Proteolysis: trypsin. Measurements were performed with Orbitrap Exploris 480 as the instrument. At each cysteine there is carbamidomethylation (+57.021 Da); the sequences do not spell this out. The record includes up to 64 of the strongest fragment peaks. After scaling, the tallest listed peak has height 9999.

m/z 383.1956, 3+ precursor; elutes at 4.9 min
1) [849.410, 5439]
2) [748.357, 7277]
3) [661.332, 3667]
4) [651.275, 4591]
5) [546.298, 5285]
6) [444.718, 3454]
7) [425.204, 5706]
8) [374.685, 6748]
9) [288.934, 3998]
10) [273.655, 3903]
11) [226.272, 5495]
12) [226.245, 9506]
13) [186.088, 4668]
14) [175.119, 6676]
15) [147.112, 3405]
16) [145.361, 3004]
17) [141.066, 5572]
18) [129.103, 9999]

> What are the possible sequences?
ANLTSDKENR
P(correct): 99%

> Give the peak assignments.
mz,ion
175.119,y1
186.088,b2
273.655,y4++
374.685,y6++
425.204,y7++
546.298,y4
661.332,y5
748.357,y6
849.410,y7

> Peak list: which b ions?
b2.